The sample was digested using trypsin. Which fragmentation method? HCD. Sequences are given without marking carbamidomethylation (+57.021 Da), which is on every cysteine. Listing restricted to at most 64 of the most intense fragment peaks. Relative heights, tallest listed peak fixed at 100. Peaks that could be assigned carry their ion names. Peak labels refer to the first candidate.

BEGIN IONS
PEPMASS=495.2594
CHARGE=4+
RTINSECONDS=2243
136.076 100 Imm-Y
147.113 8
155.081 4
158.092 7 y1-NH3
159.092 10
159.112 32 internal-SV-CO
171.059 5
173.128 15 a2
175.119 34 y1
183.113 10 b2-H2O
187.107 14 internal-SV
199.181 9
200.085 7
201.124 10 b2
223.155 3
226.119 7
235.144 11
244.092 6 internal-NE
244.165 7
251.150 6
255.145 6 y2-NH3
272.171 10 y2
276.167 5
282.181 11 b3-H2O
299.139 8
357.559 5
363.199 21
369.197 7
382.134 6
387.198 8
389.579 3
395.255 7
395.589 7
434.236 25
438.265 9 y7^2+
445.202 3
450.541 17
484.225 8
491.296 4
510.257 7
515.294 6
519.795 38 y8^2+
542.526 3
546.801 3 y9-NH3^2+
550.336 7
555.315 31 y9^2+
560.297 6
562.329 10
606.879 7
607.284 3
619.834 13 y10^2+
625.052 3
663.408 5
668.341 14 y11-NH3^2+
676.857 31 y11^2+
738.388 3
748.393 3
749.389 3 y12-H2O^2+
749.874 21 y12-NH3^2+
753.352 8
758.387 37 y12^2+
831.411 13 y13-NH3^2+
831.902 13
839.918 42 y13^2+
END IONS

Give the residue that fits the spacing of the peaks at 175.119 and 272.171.
Peak-to-peak difference 97.052; matches proline (P), residue mass 97.053.

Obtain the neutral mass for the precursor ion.
With 1.00728 as the proton mass, (m/z − 1.00728) × 4 = 1977.008 Da.

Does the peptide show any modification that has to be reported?
Nope.

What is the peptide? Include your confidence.
ISVYYNEAYGRKYVPR
Confidence: confident, 99%

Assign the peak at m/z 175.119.
What appears at m/z 175.119 is y1, namely the last residue (R), charge 1+.

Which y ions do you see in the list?
y1, y2, y7, y8, y9, y10, y11, y12 and y13.

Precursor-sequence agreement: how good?
Compared with the calculated m/z (495.2600), the error amounts to -1.2 ppm.